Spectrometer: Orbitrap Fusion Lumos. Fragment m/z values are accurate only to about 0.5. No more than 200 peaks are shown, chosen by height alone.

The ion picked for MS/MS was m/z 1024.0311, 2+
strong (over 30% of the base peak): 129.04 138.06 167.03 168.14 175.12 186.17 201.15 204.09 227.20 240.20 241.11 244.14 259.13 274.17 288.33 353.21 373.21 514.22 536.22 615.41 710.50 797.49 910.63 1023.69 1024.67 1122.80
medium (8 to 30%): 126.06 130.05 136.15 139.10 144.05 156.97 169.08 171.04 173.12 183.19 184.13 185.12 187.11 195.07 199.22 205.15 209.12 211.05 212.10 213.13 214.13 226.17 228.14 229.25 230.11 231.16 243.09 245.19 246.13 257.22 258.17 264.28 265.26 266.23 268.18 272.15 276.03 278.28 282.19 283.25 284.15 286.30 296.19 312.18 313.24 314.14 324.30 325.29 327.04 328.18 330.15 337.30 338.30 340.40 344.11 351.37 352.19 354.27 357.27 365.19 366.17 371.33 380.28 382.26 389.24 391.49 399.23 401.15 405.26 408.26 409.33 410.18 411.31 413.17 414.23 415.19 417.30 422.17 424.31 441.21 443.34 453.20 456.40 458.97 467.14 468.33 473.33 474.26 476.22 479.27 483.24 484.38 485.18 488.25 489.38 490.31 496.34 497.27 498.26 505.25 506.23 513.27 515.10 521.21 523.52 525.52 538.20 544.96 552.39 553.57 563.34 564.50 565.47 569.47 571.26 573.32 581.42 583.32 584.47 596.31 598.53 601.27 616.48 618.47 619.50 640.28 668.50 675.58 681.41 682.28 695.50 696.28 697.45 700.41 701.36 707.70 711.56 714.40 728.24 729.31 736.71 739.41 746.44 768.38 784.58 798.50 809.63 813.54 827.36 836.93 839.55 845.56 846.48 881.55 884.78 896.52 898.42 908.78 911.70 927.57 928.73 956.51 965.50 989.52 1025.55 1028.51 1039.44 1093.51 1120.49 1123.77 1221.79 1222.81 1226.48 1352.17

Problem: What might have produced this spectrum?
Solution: LLGS(+79.97)MDEVVLLSPVPELR, 99%

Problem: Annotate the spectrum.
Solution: 797.49 = y7+, 1122.80 = y10+, 710.50 = y6+, 227.20 = b2+, 910.63 = y8+, 175.12 = y1+, 514.22 = y4+, 353.21 = b4-H3PO4+, 288.33 = y2+, 1123.77 = y10+ isotope, 199.22 = a2+, 911.70 = y8+ isotope, 1221.79 = y11+, 798.50 = y7+ isotope, 484.38 = b5-H3PO4+, 266.23 = b3-H2O+, 1222.81 = y11+ isotope, 711.56 = y6+ isotope, 417.30 = y3+

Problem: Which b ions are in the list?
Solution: b2.

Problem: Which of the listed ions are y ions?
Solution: y1, y2, y3, y4, y6, y7, y8, y10 and y11.